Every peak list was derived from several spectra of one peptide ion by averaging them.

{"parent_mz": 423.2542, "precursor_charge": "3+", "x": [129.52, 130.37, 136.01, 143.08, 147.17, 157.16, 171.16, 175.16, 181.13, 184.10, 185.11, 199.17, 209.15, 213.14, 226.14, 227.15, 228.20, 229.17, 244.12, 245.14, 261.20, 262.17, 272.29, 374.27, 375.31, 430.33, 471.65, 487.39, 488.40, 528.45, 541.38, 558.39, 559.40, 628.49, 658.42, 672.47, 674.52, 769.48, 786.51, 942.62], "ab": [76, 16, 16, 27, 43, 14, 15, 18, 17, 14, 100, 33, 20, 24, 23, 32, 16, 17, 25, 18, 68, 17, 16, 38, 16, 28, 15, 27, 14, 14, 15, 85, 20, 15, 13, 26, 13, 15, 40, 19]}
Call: LVLGVNNPASRK
Match confidence: 99%
Theoretical neutral mass: 1266.7408 Da
Matched intensity: 37%
Cleavages seen: 6 of 11
Ions assigned: 147.17: y1, 185.11: a2, 213.14: b2, 528.45: y10(2+), 541.38: y5-NH3, 558.39: y5, 559.40: y5 isotope, 672.47: y6, 769.48: y7-NH3, 786.51: y7, 942.62: y9

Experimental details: Sample source (organism): Zea mays. Fragmentation by HCD. Fragment m/z values are accurate only to about 0.5.